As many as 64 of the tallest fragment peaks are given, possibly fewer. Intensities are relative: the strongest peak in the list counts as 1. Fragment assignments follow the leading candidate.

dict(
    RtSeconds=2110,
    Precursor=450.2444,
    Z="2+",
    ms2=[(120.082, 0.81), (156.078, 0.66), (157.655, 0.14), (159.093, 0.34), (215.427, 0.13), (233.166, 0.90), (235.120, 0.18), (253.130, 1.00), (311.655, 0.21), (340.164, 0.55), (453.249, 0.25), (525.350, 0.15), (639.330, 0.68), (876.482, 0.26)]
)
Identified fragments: 156.078 (y1+ +H), 253.130 (y2+ +P), 340.164 (y3+ +S), 453.249 (y4+ +I), 639.330 (y5+ +W), 235.120 (y2-H2O+), 233.166 (a2+), 120.082 (imm(F)), 159.093 (imm(W))
Peptide: LFWISPH (99%)
Molecular formula: C46H62N10O9; Theoretical neutral mass: 898.4701 Da; Precursor error: +4.6 ppm; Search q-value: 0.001; Source protein: ATP-dependent helicase/nuclease subunit A (addA, A0A1M6H9V7); Precursor neutral mass: 898.474 Da; Peptide ends: one end was not made by the enzyme; Order not fixed by the main ion series: L1-F2

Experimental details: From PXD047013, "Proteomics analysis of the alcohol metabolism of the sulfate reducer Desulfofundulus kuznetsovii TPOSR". Species sampled: Desulfofundulus sp. TPOSR. Sample conditions: strain: TPOSR (DSM 110707); genome: GCF_011393055.1; material: cells; time: mid-exponential phase. The protein sample was treated with trypsin for digestion. MS instrument: Orbitrap Exploris 480 | fragmentation: HCD.